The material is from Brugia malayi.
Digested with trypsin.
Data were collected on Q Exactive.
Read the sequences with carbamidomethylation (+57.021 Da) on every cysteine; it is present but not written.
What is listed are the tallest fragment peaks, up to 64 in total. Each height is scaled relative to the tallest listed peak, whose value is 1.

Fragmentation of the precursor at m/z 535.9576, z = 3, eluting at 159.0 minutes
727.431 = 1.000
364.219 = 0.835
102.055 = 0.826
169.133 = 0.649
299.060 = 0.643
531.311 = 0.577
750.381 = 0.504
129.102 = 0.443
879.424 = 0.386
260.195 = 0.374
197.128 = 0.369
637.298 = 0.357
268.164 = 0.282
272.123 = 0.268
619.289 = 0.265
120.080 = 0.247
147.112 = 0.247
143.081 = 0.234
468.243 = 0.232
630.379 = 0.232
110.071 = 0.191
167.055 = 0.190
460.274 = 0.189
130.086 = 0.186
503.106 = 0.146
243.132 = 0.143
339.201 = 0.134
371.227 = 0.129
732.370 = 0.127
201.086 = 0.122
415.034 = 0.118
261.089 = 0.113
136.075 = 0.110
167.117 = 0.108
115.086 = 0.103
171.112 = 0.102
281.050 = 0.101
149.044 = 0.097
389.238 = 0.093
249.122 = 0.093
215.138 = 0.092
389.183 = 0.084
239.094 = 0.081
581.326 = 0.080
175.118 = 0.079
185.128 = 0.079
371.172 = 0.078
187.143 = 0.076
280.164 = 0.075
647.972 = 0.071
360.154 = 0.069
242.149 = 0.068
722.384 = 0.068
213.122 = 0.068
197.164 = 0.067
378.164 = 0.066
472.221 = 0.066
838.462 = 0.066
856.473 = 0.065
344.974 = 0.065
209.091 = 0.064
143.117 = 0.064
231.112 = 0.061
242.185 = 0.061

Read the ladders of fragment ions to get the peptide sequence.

The neutral mass calculated from the precursor m/z 535.9576 and charge 3+ is 1604.851 Da.

y series, read from the C-terminus, starting from water plus a proton (19.018):
y1 147.112: +128.094 = K
y2 260.195: +113.083 = L/I
y3 389.238: +129.043 = E
y4 460.274: +71.036 = A
y5 531.311: +71.037 = A
y6 630.379: +99.068 = V
y7 727.431: +97.052 = P
y8 856.473: +129.042 = E
Subtracting the last y ion from MH+: 749.39 = residues left unassigned

b ladder, read from the N-terminal end, beginning with a proton (1.007):
b ion 389.183: +388.176 = residues left unassigned
b ion 637.298: +248.115 = a gap consistent with F + T
b ion 750.381: +113.083 = L/I
b ion 879.424: +129.043 = E

So far the sequence reads [388.176 Da][248.115 Da]LEPVAAELK, with masses in place of the unread parts. L stands for leucine or isoleucine, which have the same mass.

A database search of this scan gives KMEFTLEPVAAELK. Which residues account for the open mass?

388.176 = KME (calculated 388.178)
248.115 = FT (calculated 248.116)
Whole peptide: calculated 1604.848 Da, measured 1604.851.

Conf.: 99%
Fragment assignments:
147.112	y1+ +K
260.195	y2+ +L
389.238	y3+ +E
460.274	y4+ +A
531.311	y5+ +A
630.379	y6+ +V
727.431	y7+ +P
364.219	y7++
856.473	y8+ +E
389.183	b3+ +KME
637.298	b5+ +FT
750.381	b6+ +L
879.424	b7+ +E
129.102	y1-H2O+
130.086	y1-NH3+
242.185	y2-H2O+
371.227	y3-H2O+
838.462	y8-H2O+
371.172	b3-H2O+
619.289	b5-H2O+
732.370	b6-H2O+
722.384	a6+
115.086	internal AA-CO
143.081	internal AA
143.117	internal VA-CO
169.133	internal PV-CO
171.112	internal VA
187.143	internal TL-CO
197.128	internal PV
201.086	internal AE
215.138	internal TL
231.112	internal FT-H2O
242.149	internal VAA
243.132	internal LE
249.122	internal FT
261.089	internal ME
268.164	internal PVA
272.123	internal AAE
339.201	internal PVAA
360.154	internal EFT-H2O
378.164	internal EFT
468.243	internal PVAAE
581.326	internal PVAAEL
102.055	E immonium
120.080	F immonium